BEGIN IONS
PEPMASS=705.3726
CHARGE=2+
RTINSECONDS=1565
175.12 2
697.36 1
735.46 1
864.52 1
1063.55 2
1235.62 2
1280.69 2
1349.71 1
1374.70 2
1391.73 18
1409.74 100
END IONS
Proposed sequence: ETVSEEKRIYR
Est. probability: 0.90
Lower-ranked matches: -
Modifications: none
Formula: C60H100N18O21
Share of listed intensity explained: 82%
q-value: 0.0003
Organism: Homo sapiens
Neutral mass: 1408.731 Da
Order not shown by the fragments: T2-E6, K7-Y10
Fragment assignments: [(1409.74, "p"), (1280.69, "y10"), (1235.62, "b10"), (175.12, "y1"), (1063.55, "y8-NH3"), (735.46, "y5")]

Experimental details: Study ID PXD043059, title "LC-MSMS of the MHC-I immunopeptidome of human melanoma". The sample derives from Homo sapiens. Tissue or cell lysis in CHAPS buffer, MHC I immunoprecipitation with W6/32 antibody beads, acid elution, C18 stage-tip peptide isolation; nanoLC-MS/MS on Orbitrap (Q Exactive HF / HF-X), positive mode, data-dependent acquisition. No protease was added before measurement.